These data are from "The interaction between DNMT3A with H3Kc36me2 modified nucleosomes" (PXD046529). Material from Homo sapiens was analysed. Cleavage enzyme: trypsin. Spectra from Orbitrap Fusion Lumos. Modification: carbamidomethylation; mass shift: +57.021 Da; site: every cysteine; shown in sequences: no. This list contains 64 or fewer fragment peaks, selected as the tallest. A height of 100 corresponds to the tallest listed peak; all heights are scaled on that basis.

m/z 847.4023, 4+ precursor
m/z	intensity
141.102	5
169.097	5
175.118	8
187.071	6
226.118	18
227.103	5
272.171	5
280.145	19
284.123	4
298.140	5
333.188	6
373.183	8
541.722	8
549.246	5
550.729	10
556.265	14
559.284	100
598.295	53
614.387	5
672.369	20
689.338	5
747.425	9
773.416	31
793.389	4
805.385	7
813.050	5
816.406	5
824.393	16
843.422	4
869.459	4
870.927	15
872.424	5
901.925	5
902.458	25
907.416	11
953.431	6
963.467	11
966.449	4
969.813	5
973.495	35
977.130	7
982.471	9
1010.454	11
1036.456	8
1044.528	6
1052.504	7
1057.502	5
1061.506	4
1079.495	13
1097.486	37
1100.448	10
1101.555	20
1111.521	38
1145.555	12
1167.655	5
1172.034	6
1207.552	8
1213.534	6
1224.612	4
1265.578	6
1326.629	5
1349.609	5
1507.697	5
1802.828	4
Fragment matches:
175.118,y1
333.188,y3
559.284,y5
280.145,y5^2
672.369,y6
773.416,y7
902.458,y8
973.495,y9
1044.528,y10
1101.555,y11
1061.506,y23^2
1145.555,y25^2
373.183,b3
598.295,b5
824.393,b7
953.431,b8
1010.454,b9
1097.486,b10
549.246,b10^2
1265.578,b12
1172.034,b25^2
1207.552,b26^2
1052.504,y23-H2O^2
1802.828,b19-H2O
901.925,b19-H2O^2
1349.609,b29-NH3^2
141.102,internal-PA-CO
169.097,internal-PA
187.071,internal-EG
226.118,internal-PQ
227.103,internal-EP
298.140,internal-PEA
Candidates:
1) RSEPQPEEGSPAGGQKGGAPAE[Dehydrated]GEGAAETLPEASR: outside chance, 20%
2) RSEPQPEEGSPAGGQKGGAPAEGE[Dehydrated]GAAETLPEASR: outside chance, 15%
These differ only in where the modification sits.
Measured neutral mass: 3385.580 Da